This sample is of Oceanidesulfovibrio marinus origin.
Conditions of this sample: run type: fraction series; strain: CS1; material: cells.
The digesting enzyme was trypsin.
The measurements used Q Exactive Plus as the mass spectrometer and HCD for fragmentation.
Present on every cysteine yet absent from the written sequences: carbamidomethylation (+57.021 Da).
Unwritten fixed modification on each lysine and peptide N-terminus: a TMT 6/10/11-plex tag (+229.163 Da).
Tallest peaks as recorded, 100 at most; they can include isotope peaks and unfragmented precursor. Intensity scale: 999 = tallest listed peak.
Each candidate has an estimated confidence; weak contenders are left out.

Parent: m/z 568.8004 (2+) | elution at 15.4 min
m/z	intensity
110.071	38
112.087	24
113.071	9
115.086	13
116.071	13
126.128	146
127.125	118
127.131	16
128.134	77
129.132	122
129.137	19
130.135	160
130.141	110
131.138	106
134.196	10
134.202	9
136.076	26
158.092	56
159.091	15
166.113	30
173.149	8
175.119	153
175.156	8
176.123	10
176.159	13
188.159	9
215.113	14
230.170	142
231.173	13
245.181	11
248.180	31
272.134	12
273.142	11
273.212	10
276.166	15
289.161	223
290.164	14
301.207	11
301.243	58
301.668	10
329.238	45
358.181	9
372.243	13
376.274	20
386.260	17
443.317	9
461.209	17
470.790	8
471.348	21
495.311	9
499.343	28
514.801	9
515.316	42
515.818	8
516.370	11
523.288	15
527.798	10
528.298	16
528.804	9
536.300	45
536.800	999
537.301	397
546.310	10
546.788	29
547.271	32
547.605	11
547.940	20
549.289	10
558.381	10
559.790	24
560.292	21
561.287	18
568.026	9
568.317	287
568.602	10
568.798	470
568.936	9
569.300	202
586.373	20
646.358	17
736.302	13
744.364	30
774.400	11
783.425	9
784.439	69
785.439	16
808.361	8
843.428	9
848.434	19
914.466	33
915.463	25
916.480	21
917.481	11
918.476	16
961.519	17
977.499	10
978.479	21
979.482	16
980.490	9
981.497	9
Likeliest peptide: VGISM[Oxidation]DGGR
Posterior probability: 99%
Mods: oxidation on M5 | Formula: C43[13C]4H82N13[15N]O16S | Theoretical neutral mass: 1135.5858 Da | Matched intensity: 76% | Bonds covered: 6 of 8 | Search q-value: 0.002 | Taxon: Oceanidesulfovibrio marinus | Measured neutral mass: 1135.586 Da | Order not fixed by the main ion series: M5-D6
Assigned peaks: 536.800: p-64^2, 568.798: p^2, 537.301: p-64^2 M+1, 289.161: y3, 569.300: p^2 M+1, 130.135: tag reporter, 175.119: y1, 126.128: tag reporter, 230.170: cleaved tag, 129.132: tag reporter, 127.125: tag reporter, 130.141: tag reporter, 131.138: tag reporter, 128.134: tag reporter, 784.439: b6-64, 301.243: a1, 158.092: y1-17, 329.238: b1, 744.364: y8-64, 499.343: b3, 559.790: p-18^2, 112.087: R-17 immonium, 471.348: a3, 560.292: p-18^2 M+1, 586.373: b4, 848.434: b6, 129.137: tag reporter, 386.260: b2, 785.439: b6-64 M+1, 127.131: tag reporter, 290.164: y3 M+1, 215.113: y2-17, 231.173: cleaved tag M+1, 272.134: y3-17, 558.381: a4, 176.123: y1 M+1, 808.361: y8